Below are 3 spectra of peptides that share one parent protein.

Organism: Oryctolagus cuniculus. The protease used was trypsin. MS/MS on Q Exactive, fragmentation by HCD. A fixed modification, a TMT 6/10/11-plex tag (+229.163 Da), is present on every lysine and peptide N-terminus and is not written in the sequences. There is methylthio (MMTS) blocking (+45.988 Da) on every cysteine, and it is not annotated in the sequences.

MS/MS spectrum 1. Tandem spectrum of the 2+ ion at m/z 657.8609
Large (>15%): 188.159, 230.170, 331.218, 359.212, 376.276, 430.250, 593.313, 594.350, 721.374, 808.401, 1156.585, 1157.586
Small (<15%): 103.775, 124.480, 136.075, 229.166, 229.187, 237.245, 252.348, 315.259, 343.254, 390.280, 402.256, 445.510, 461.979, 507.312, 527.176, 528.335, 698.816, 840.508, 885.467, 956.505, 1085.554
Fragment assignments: 376.276 (y1 +K), 507.312 (y2 +M), 594.350 (y3 +S), 885.467 (y5 +YQ), 956.505 (y6 +A), 359.212 (b1 +E), 430.250 (b2 +A), 593.313 (b3 +Y), 721.374 (b4 +Q), 808.401 (b5 +S), 331.218 (a1), 402.256 (a2), 136.075 (immonium Y), 230.170 (cleaved tag)
Likeliest peptide: EAYQSMK - very strong, 99%

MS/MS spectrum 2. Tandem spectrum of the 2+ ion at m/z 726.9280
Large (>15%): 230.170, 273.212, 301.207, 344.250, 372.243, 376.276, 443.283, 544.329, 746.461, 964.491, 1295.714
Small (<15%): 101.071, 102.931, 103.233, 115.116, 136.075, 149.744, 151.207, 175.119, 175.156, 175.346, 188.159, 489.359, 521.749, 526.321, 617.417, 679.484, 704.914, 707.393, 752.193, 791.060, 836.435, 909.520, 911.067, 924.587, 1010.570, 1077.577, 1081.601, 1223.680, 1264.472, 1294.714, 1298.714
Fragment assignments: 376.276 (y1 +K), 489.359 (y2 +I), 617.417 (y3 +Q), 746.461 (y4 +E), 909.520 (y5 +Y), 1010.570 (y6 +T), 1081.601 (y7 +A), 301.207 (b1 +A), 372.243 (b2 +A), 443.283 (b3 +A), 544.329 (b4 +T), 707.393 (b5 +Y), 836.435 (b6 +E), 964.491 (b7 +Q), 1077.577 (b8 +I), 526.321 (b4-H2O), 273.212 (a1), 344.250 (a2), 101.071 (immonium Q), 136.075 (immonium Y), 230.170 (cleaved tag)
Likeliest peptide: AAATYEQIK - very strong, 99%

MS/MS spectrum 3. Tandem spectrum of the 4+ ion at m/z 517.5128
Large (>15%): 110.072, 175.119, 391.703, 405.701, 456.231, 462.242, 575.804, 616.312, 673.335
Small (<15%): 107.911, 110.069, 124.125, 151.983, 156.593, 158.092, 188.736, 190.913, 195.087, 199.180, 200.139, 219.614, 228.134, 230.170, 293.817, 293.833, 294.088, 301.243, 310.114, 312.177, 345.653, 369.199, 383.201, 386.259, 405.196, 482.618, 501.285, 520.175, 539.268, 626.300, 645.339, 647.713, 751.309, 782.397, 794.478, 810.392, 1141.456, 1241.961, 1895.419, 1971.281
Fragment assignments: 175.119 (y1 +R), 312.177 (y2 +H), 156.593 (y2(2+)), 369.199 (y3 +G), 456.231 (y4 +S), 345.653 (y6(2+) +SM(ox)), 386.259 (b2 +GV), 501.285 (b3 +D), 616.312 (b4 +D), 673.335 (b5 +G), 810.392 (b6 +H), 405.701 (b6(2+)), 462.242 (b7(2+) +I), 575.804 (b9(2+) +IN), 158.092 (y1-NH3), 219.614 (y4-H2O(2+)), 539.268 (y5-CH4SO), 626.300 (y6-CH4SO), 645.339 (a5), 782.397 (a6), 195.087 (internal GH), 200.139 (internal IN-CO), 228.134 (internal IN), 310.114 (internal DGH), 110.072 (immonium H), 230.170 (cleaved tag)
Likeliest peptide: GVDDGHIININSM(ox)SGHR - very strong, 99%

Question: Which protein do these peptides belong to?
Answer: Dehydrogenase/reductase SDR family member 11 (DHRS11, A0A2Z6DUF7).

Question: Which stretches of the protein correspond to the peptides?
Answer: EAYQSMK (131-137), GVDDGHIININSMSGHR (140-156), AAATYEQIK (217-225).

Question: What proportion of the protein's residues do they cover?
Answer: The peptides include 33 of the 260 residues of the protein (13%).